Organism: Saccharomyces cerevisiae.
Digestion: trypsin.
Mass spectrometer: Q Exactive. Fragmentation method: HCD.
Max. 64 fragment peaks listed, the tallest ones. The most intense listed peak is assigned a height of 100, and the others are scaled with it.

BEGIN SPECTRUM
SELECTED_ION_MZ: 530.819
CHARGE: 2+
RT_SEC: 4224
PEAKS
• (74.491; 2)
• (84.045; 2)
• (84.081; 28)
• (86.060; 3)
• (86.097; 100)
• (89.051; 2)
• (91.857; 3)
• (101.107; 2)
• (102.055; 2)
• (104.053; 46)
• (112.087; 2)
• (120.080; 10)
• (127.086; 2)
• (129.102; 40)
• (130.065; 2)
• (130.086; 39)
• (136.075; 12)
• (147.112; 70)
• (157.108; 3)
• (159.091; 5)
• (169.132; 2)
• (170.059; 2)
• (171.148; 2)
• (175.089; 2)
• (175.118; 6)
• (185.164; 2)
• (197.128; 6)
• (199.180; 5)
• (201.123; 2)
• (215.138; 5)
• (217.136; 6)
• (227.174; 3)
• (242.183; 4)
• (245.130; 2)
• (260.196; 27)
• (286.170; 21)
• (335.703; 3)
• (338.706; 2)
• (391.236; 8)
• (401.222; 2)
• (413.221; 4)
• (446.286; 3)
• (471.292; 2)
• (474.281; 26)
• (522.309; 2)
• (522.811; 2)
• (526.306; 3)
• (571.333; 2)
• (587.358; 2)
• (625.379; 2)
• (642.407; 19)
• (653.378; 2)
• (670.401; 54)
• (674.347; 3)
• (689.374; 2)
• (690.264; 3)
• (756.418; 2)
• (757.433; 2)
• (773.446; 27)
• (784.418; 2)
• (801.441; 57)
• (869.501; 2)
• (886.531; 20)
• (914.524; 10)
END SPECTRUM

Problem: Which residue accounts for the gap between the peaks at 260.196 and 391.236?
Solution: That is a gap of 131.040, so it matches methionine (M) (residue mass 131.040).

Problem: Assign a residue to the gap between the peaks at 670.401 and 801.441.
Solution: The peaks are 131.040 apart, matching methionine (M) with residue mass 131.040.

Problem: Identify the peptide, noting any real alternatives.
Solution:
#1 RIGFPVMIK (high, 99%)

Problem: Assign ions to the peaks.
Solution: 84.081 -> immonium K-NH3, 86.097 -> immonium L/I, 101.107 -> immonium K, 104.053 -> immonium M, 112.087 -> immonium R-NH3, 120.080 -> immonium F, 129.102 -> y1-H2O, 130.086 -> y1-NH3, 147.112 -> y1, 169.132 -> internal-PV-CO, 197.128 -> internal-PV, 217.136 -> internal-MI-CO, 242.183 -> y2-H2O, 245.130 -> internal-MI, 260.196 -> y2, 286.170 -> b5 2+, 335.703 -> b6 2+, 391.236 -> y3, 401.222 -> b7 2+, 446.286 -> a4, 474.281 -> b4, 522.309 -> precursor-NH3 2+, 522.811 -> precursor-NH3 2+ M+1, 571.333 -> b5, 587.358 -> y5, 642.407 -> a6, 653.378 -> b6-NH3, 670.401 -> b6, 773.446 -> a7, 784.418 -> b7-NH3, 801.441 -> b7, 886.531 -> a8, 914.524 -> b8